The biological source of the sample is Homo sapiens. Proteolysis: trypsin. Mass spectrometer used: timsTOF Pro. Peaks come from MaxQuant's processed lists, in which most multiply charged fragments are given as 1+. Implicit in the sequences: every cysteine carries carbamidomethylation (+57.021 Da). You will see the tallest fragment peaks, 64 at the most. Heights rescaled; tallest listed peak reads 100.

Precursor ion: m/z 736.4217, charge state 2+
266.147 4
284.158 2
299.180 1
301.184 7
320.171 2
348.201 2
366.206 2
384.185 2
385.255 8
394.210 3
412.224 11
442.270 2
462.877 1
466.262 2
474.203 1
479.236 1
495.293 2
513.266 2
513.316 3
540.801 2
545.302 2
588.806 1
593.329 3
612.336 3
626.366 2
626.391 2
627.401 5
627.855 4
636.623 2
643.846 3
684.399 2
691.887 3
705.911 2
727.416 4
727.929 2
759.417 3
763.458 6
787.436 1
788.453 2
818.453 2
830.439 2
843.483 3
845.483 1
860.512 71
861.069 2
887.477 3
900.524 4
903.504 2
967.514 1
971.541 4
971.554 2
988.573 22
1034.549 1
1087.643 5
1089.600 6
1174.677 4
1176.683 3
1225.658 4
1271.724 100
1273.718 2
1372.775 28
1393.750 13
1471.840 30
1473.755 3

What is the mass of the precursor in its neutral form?
First m/z − 1.00728, then × 2: 1470.829 Da.

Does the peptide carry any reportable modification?
The answer is no.

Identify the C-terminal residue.
Arginine, symbol R.

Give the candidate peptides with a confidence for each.
VTPSVQPHLQPIR - firm

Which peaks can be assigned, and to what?
1271.724  y11+
860.512  y7+
1471.840  parent+
1372.775  y12+
988.573  y8+
385.255  y3+
763.458  y6+
1087.643  y9+
1174.677  y10+
727.416  parent-H2O++
627.855  y11-NH3++
971.541  y8-NH3+
843.483  y7-NH3+
513.316  y4+
612.336  b6+
348.201  PHL internal
284.158  PSV internal
466.262  b5-H2O+
626.391  y5+

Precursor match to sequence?
-1.3 ppm, based on a calculated m/z of 736.4226.

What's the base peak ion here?
m/z 1271.724 = y11+; the last 11 residues (PSVQPHLQPIR), charge 1+.